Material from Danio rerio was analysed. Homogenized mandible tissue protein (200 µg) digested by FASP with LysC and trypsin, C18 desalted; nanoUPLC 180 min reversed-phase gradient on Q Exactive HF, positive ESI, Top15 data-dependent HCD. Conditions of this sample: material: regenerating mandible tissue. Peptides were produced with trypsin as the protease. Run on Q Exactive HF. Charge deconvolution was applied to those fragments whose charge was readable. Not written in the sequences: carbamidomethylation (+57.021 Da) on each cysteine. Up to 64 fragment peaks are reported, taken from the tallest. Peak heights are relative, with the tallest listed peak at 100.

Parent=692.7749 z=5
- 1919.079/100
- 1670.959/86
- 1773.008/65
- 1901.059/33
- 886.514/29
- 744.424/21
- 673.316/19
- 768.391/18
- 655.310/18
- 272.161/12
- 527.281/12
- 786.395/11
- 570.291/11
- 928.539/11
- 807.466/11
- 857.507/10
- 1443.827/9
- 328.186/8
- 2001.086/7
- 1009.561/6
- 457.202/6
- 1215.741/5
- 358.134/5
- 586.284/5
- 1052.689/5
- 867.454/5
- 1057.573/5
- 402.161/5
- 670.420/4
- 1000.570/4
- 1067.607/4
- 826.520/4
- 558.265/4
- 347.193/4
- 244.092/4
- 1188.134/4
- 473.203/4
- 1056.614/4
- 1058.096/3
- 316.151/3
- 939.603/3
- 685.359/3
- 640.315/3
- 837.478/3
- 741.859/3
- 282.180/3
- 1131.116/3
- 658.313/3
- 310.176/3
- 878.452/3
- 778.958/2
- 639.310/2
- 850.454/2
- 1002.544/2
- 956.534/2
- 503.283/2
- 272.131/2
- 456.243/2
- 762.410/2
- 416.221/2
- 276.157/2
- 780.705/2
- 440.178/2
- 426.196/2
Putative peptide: SIAAGGTDIVTVDGANVFTGGLNNYLLRPIIAEK
Conf.: firm
Modified residues: none; Mass error: -0.8 ppm; Explained intensity: 67%; Backbone bonds with an ion: 18 of 33; Taxon: Danio rerio; Measured neutral mass: 3458.838 Da; Order not shown by the fragments: S1-A3, A4-D8, V10-V12, D13-N16, P29-I31, E33-K34
Peak assignments: 1919.079 is y17; 1670.959 is y15; 1901.059 is y17-H2O; 886.514 is y16^2+; 673.316 is b8; 768.391 is b9-H2O; 655.310 is b8-H2O; 272.161 is b3; 786.395 is b9; 807.466 is y14^2+; 1443.827 is y12; 328.186 is DIV internal; 2001.086 is y18-NH3; 1009.561 is y18^2+; 1215.741 is y10; 358.134 is DGAN internal; 1052.689 is y9; 867.454 is b10-H2O; 1057.573 is y19-H2O^2+; 670.420 is y6; 1000.570 is y18-H2O^2+; 826.520 is y7; 347.193 is y3; 244.092 is DGA internal; 1188.134 is y22^2+; 1058.096 is y19-NH3^2+; 316.151 is TVD internal; 939.603 is y8; 778.958 is y13^2+; 276.157 is y2